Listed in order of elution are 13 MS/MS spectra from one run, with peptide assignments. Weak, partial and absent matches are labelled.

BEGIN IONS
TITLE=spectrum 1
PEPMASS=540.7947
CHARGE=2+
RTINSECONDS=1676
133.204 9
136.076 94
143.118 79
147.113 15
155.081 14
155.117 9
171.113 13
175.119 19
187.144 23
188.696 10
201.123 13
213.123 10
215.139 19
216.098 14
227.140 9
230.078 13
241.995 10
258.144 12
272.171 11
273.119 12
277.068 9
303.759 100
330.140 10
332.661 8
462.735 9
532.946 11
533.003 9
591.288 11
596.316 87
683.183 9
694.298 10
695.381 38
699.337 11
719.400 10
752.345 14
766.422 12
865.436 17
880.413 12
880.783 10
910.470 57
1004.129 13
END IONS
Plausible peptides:
1) GISGAVGPP[Oxidation]GPR | 70%
Ion assignments: a2 = 143.118; b2 = 171.113; y1 = 175.119; int. SGA = 216.098; b3 = 258.144; y2 = 272.171; y6 = 596.316; y7 = 695.381; y8 = 766.422; y10 = 910.470

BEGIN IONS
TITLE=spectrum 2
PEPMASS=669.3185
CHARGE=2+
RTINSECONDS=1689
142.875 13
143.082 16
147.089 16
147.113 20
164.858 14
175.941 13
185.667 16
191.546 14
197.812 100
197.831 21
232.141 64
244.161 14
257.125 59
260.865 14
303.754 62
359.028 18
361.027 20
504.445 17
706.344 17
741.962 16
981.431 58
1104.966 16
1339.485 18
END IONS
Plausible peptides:
1) AANVSFQGSAGDGR with an M+1 precursor | 75%
Ion assignments: b2 = 143.082; y2 = 232.141; b3 = 257.125; y10 = 981.431

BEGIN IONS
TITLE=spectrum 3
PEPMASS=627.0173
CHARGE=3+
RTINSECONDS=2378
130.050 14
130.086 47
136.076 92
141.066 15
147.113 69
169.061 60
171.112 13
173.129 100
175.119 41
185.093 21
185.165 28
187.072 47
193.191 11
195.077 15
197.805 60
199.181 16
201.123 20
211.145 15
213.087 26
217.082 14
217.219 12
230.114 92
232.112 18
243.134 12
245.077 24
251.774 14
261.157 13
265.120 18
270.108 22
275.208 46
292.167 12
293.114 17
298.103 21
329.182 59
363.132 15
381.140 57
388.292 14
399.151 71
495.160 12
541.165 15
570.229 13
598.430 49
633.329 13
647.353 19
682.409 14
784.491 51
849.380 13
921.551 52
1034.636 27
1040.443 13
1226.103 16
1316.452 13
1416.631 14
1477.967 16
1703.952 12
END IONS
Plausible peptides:
1) EGETVTQVIHGEPIIKK with an M+1 precursor | 98%
Modifications: none | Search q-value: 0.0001
Ion assignments: y1-17 = 130.086; y1 = 147.113; b2-18 = 169.061; b2 = 187.072; y2 = 275.208; b3-18 = 298.103; int. VTQ = 329.182; y3 = 388.292; b4-18 = 399.151; y5 = 598.430; y7 = 784.491; y8 = 921.551; y9 = 1034.636

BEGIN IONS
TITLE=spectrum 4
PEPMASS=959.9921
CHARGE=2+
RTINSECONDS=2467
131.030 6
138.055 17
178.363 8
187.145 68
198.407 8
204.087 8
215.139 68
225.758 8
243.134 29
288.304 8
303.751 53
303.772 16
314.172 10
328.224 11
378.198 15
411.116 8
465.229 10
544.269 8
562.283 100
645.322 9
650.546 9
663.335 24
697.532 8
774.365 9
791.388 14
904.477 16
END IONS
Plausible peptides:
1) TLLEAEN[Deamidated]SRLQTPSSGSK | 50%
2) TLLEAENSRLQ[Deamidated]TPSSGSK | 25%
3) TLLEAENSRLQTPSSGSK with an M+1 precursor | 10%
Ion assignments (top candidate): a2 = 187.145; b2 = 215.139; int. LE = 243.134; int. LEA = 314.172; b3 = 328.224; y4 = 378.198; y5 = 465.229; y6-18 = 544.269; y6 = 562.283; y7-18 = 645.322; y7 = 663.335; y8-17 = 774.365; y8 = 791.388; y9 = 904.477

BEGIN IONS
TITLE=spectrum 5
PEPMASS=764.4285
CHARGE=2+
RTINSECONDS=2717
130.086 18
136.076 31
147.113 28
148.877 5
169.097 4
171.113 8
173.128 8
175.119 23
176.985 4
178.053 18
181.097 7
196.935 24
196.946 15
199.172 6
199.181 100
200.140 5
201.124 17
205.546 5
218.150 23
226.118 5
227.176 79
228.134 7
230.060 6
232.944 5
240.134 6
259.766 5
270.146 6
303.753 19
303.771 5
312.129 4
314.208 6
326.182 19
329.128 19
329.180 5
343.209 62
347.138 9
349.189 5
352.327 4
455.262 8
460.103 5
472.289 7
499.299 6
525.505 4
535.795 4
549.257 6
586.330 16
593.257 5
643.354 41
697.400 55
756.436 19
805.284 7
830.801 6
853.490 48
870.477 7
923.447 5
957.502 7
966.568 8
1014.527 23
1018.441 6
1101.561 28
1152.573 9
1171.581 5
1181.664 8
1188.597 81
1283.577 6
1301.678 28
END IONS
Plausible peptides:
1) LLISSGSNLGSGVPAR | 75%
Ion assignments: int. PA = 169.097; int. LG = 171.113; int. IS-28 = 173.128; y1 = 175.119; a2 = 199.181; int. NL-28 = 200.140; int. IS = 201.124; b2 = 227.176; int. NL = 228.134; int. LIS = 314.208; y3-17 = 326.182; y3 = 343.209; y5 = 499.299; y6 = 586.330; y7 = 643.354; y8 = 756.436; y9 = 870.477; y10 = 957.502; y11 = 1014.527; y12 = 1101.561; y13-17 = 1171.581; y13 = 1188.597; y14 = 1301.678

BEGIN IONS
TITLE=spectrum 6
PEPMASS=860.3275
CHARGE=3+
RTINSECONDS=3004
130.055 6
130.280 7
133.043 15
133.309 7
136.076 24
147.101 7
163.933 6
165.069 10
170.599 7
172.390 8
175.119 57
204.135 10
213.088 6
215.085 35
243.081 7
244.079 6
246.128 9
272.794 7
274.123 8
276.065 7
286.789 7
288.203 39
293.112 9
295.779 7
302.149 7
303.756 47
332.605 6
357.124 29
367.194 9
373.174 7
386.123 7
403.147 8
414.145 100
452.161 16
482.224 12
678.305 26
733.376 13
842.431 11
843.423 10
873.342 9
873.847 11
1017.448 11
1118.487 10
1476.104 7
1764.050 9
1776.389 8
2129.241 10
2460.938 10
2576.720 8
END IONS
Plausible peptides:
1) C[Pyro-carbamidomethyl]VNGM[Oxidation]C[Carbamidomethyl]IC[Carbamidomethyl]DDGYTGEDC[Carbamidomethyl]RELR | 40%
Ion assignments: immonium C(cam) = 133.043; immonium Y = 136.076; y1 = 175.119; a2 = 215.085; b2 = 243.081; int. C[Carbamidomethyl]I-28 = 246.128; int. C[Carbamidomethyl]I = 274.123; int. C[Carbamidomethyl]D = 276.065; y2 = 288.203; b3 = 357.124; y5^2 = 367.194; int. TGED = 403.147; b4 = 414.145; y11^2 = 678.305; y5 = 733.376; y14^2 = 873.342; y14^2+i = 873.847; y8-17 = 1017.448; y9-17 = 1118.487

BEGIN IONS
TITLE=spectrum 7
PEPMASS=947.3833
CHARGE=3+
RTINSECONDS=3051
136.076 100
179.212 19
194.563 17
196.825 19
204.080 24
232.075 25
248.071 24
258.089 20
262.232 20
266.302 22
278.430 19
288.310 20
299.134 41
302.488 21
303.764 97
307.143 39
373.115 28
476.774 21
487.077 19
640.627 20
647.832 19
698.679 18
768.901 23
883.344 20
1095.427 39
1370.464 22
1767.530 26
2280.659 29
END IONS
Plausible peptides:
1) SC[Carbamidomethyl]AC[Carbamidomethyl]NPLGTIPGGSPC[Carbamidomethyl]DSGTGYC[Carbamidomethyl]YC[Carbamidomethyl]K with an M+1 precursor | 60%
Ion assignments: immonium Y = 136.076; b2 = 248.071; int. PGGS = 299.134; y2 = 307.143; y16^2 = 883.344; y9 = 1095.427; y11 = 1370.464

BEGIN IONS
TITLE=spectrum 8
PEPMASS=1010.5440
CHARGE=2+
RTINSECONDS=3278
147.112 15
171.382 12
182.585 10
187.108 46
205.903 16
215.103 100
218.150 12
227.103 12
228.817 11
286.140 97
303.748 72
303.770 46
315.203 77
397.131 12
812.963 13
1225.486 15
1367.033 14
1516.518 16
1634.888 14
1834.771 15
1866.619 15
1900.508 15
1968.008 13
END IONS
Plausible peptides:
1) DVAVPPGPEVTLTNNVTPAK with an M+1 precursor | 90%
Modifications: none | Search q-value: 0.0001
Ion assignments: y1 = 147.112; a2 = 187.108; b2 = 215.103; y2 = 218.150; int. PE = 227.103; b3 = 286.140; y3 = 315.203; y16 = 1634.888

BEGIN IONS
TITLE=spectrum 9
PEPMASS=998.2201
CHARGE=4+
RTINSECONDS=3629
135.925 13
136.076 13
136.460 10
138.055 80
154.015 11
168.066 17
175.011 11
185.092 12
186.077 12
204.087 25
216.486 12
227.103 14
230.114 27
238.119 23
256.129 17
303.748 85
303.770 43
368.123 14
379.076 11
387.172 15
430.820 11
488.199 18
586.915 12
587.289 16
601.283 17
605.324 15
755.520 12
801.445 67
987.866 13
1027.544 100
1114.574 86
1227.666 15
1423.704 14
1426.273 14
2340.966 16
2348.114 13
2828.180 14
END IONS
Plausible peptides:
1) TQEEISEDSQLESLQDEGQSAAPASMISPEPVTATGQK with an M+1 precursor | 60%
Ion assignments: b2 = 230.114; int. PAS-18 = 238.119; int. PAS = 256.129; int. PASM = 387.172; b4 = 488.199; int. PASMIS = 587.289; b5 = 601.283; y6 = 605.324; y8 = 801.445; y10 = 1027.544; y11 = 1114.574; y12 = 1227.666

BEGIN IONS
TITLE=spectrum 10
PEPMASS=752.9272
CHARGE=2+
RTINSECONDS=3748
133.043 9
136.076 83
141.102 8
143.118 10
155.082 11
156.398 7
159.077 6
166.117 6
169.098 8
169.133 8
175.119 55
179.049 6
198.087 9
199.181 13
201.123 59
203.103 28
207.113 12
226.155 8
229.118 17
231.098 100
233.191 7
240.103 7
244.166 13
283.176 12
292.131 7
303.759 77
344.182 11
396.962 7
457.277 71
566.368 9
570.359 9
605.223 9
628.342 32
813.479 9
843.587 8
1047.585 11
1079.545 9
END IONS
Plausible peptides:
1) TEIISFGSVLPGGVK with an M+1 precursor | 80%
Ion assignments: a2 = 203.103; b2 = 231.098; int. SFG = 292.131; b3 = 344.182; y5 = 457.277; y6 = 570.359; y9 = 813.479; b10 = 1047.585

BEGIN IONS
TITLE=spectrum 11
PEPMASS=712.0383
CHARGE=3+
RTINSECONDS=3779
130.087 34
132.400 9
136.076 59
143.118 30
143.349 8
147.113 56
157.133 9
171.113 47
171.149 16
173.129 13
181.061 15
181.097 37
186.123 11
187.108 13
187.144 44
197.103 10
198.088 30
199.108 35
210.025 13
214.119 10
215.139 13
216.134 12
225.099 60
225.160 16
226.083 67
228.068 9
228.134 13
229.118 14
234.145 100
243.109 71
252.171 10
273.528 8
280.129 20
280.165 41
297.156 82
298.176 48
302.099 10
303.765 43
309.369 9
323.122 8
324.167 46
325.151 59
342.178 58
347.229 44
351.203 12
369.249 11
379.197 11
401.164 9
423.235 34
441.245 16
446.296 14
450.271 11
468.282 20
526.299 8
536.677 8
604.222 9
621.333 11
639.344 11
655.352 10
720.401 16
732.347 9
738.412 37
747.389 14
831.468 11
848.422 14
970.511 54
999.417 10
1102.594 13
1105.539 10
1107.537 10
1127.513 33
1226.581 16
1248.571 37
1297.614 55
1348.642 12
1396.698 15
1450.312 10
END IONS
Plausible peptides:
1) QNVVPTVVAVGSDVDADVLSK and a sodium ion in place of a proton (+21.982 Da), position not fixed by the fragments | 90%
Ion assignments: y1-17 = 130.087; int. VA-28 = 143.118; y1 = 147.113; int. VA = 171.113; int. PT-18 = 181.097; int. NV-28 = 186.123; int. PT = 199.108; int. NV = 214.119; y4-17^2 = 215.139; y2-18 = 216.134; b2-18 = 225.099; b2-17 = 226.083; int. AVG = 228.134; y2 = 234.145; b2 = 243.109; int. VPT-18 = 280.165; int. VPT = 298.176; int. DAD = 302.099; b3-18 = 324.167; b3-17 = 325.151; b3 = 342.178; y3 = 347.229; int. VVAV = 369.249; int. VDAD = 401.164; b4-18 = 423.235; b4 = 441.245; y4 = 446.296; int. PTVVA = 468.282; b6-18 = 621.333; b6 = 639.344; b7-18 = 720.401; b7 = 738.412; y7 = 747.389; y11 = 1127.513; y12 = 1226.581; y13 = 1297.614; y14 = 1396.698

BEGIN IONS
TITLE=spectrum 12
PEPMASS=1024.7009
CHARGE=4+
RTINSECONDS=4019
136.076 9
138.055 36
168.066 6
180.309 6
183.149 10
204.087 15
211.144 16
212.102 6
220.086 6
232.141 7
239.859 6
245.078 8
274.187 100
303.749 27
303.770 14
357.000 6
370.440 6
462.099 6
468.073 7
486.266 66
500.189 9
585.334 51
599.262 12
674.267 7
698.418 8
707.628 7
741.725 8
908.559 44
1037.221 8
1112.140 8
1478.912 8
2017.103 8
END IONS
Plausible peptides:
1) AEGQSC[Carbamidomethyl]ESNPNLGYPC[Carbamidomethyl]NQVMLSC[Carbamidomethyl]C[Carbamidomethyl]EGEDPLIVPDVR with an M+1 precursor | 55%
Ion assignments: immonium Y = 136.076; int. PL-28 = 183.149; int. PL = 211.144; int. NP = 212.102; int. ED = 245.078; y2 = 274.187; y4 = 486.266; int. PC[Carbamidomethyl]NQ = 500.189; y5 = 585.334; int. PC[Carbamidomethyl]NQV = 599.262; y6 = 698.418; y8 = 908.559

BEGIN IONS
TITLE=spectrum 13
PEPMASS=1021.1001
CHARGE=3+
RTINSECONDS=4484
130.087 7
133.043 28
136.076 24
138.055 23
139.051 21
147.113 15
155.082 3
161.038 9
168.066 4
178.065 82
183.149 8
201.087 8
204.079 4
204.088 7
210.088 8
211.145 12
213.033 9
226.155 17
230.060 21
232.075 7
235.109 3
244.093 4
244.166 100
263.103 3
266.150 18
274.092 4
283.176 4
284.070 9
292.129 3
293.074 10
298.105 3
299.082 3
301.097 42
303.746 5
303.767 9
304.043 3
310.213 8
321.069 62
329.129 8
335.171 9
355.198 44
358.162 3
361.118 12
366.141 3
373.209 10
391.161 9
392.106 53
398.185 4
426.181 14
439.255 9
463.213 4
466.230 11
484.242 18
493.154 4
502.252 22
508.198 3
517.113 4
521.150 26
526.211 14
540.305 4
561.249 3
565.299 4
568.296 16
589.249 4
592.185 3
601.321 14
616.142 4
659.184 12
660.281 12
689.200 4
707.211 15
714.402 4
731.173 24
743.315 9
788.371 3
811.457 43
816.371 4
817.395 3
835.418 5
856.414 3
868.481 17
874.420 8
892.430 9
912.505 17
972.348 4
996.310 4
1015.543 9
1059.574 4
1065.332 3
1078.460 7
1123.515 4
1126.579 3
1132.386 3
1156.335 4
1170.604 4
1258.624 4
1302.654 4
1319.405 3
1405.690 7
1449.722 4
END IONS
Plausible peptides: none found

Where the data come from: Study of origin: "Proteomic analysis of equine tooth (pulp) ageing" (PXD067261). Species sampled: Equus caballus. The protease here was trypsin. Analysis was carried out on Q Exactive HF.